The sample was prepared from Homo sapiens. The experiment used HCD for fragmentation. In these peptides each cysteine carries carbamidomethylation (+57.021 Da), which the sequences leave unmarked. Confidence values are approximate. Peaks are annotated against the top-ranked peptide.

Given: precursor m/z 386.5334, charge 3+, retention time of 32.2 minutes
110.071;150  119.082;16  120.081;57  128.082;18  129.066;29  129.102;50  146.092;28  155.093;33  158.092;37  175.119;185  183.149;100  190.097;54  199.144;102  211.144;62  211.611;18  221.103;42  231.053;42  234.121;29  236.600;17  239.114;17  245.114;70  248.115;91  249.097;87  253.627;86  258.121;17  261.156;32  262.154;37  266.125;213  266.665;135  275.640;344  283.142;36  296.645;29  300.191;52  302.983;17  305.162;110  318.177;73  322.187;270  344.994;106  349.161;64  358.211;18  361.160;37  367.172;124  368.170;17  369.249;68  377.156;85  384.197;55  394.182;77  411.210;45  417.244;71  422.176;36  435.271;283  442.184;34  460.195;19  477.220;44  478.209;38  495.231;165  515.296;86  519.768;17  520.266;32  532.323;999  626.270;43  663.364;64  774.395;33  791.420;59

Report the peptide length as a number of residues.
Peptide length = 9 residues.

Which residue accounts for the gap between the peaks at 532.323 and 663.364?
With a residue mass of 131.040, methionine (M) matches the gap of 131.041.

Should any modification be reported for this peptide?
None.

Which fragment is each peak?
175.119	y1
322.187	y2
435.271	y3
532.323	y4
266.665	y4++
663.364	y5
791.420	y6
367.172	b3
495.231	b4
626.270	b5
158.092	y1-NH3
305.162	y2-NH3
515.296	y4-NH3
774.395	y6-NH3
349.161	b3-H2O
477.220	b4-H2O
478.209	b4-NH3
239.114	b4-H2O++
183.149	int. PL-CO
211.144	int. PL
266.125	int. QH
358.211	int. PLF
394.182	int. QHQ
110.071	immonium H
120.081	immonium F

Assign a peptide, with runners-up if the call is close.
  TQHQMPLFR | confident